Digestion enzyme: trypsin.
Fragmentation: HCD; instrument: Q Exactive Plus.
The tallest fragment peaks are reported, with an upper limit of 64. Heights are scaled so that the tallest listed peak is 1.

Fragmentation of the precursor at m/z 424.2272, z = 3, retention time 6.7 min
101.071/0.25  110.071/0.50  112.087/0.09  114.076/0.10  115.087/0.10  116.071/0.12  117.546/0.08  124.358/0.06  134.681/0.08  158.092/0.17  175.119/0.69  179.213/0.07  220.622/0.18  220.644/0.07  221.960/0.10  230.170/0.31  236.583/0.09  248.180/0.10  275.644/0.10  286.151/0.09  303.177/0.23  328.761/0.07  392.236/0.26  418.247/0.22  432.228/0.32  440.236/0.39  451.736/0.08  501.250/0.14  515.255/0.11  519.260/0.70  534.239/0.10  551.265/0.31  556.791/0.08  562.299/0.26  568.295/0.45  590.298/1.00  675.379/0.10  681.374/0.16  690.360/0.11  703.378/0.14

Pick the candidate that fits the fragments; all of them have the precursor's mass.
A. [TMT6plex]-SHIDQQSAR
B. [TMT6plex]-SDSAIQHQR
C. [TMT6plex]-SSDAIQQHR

B, [TMT6plex]-SDSAIQHQR. For the b and y ions, the match counts are 1 for A, 10 for B and 8 for C.

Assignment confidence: almost certain, 99%
Peak assignments: 101.071: imm Q | 110.071: imm H | 112.087: imm R-NH3 | 158.092: y1-NH3 | 175.119: y1 | 220.622: y3(2+) | 230.170: cleaved tag | 286.151: y2-NH3 | 303.177: y2 | 432.228: b2 | 440.236: y3 | 501.250: b3-H2O | 519.260: b3 | 551.265: y4-NH3 | 562.299: a4 | 568.295: y4 | 590.298: b4 | 681.374: y5 | 703.378: b5